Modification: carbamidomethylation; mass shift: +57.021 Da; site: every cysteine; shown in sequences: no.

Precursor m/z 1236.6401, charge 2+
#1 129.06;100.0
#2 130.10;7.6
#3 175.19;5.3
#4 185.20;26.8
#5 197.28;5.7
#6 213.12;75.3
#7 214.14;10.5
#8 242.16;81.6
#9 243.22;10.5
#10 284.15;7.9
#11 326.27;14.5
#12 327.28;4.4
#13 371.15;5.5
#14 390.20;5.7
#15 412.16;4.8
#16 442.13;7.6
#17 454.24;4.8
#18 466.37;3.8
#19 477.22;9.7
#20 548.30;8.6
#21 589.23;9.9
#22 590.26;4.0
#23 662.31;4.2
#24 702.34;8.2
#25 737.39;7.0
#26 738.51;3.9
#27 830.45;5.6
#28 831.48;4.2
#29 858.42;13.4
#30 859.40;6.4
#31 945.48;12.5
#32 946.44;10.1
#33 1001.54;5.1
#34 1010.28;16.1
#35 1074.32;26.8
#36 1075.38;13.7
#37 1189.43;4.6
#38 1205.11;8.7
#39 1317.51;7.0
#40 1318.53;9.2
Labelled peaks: 175.19 [y(1)]; 185.20 [a(2)]; 213.12 [b(2)]; 326.27 [b(3)]; 390.20 [y(4)]; 454.24 [b(4)]; 477.22 [y(5)]; 548.30 [y(6)]; 662.31 [y(7)]; 737.39 [b(7)]; 738.51 [b(7) M+1]; 858.42 [y(9)]; 945.48 [y(10)]; 1010.28 [y(21)^2+]; 1074.32 [y(22)^2+ or y(11)]; 1189.43 [y(12)]; 1317.51 [y(14)]
Interpretation: LVLKPGESAFIGADESPVNASGTGR
Confidence: near certain
Modifications: none
Formula: C107H174N30O37
Calculated mass: 2471.2656 Da
Precursor mass error: +0.0 ppm
Backbone bonds with an ion: 13 of 24
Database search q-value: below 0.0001
Precursor neutral mass: 2471.266 Da
Stretches of unproven order: L1-V2, P5-E7, S8-I11, G12-A13, D14-E15, P17-V18, G22-G24

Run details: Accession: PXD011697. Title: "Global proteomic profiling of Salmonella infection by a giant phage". Species of origin: Salmonella phage SPN3US. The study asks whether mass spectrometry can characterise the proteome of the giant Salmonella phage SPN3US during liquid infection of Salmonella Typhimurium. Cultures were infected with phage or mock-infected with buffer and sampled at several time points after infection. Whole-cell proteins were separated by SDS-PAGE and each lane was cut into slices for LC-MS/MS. The sample: material: cells; medium: M9CA medium with glucose. The digestion used trypsin. Spectra from Orbitrap Fusion Lumos. Fragment tolerance: 0.5 m/z.